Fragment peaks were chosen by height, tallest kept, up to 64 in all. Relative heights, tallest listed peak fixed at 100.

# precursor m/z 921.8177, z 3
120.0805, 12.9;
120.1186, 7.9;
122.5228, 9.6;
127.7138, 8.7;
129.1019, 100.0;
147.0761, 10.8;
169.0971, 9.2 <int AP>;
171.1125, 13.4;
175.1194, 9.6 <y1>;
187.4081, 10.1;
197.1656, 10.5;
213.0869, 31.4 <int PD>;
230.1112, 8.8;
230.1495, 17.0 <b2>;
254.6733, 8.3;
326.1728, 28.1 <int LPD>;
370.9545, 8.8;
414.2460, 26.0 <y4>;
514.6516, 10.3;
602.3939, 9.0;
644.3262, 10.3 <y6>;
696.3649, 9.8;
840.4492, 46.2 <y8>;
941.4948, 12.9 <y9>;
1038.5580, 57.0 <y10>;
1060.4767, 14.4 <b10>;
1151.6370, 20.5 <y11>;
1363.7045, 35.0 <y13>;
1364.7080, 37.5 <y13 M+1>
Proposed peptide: TKLEDEGSAEVKLPDLPTPVTEAPAR - 0.90
Mods: none | Molecular formula: C120H199N31O43 | Monoisotopic mass: 2762.4338 Da | Precursor mass error: -0.9 ppm | Cleavages seen: 10 of 25 | Neutral mass: 2762.431 Da

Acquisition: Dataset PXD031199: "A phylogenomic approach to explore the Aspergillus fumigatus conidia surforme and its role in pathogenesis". Digest: trypsin. For these measurements the instrument was Q Exactive HF.